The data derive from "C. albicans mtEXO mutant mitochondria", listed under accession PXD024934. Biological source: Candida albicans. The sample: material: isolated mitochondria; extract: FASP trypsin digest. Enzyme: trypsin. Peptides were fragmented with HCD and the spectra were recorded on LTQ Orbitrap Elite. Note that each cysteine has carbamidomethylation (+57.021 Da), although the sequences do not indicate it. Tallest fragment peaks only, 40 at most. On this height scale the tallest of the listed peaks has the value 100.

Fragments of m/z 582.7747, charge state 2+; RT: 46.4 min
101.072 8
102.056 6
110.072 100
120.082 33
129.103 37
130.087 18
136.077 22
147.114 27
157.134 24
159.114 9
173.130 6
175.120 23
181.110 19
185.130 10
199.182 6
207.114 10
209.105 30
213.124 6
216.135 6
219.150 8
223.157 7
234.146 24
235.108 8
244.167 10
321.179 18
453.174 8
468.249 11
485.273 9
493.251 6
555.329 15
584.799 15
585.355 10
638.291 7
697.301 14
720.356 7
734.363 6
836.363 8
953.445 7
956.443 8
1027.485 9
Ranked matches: {"HADEMLFSSK": "confident"}
Modified residues: none; Formula: C50H77N13O17S; Theoretical neutral mass: 1163.5281 Da; Mass error: +5.8 ppm; Explained intensity: 63%; Bond coverage: 7 of 9; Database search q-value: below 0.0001; Taxon: Candida albicans; Measured neutral mass: 1163.535 Da; Order not shown by the fragments: D3-E4, M5-L6
Peak assignments:
147.11	y1
234.15	y2
321.18	y3
468.25	y4
956.44	y8
1027.49	y9
209.11	b2
453.17	b4
697.30	b6
129.10	y1-H2O
130.09	y1-NH3
216.14	y2-H2O
181.11	a2
207.11	internal FS-CO
235.11	internal FS
102.06	immonium E
110.07	immonium H
120.08	immonium F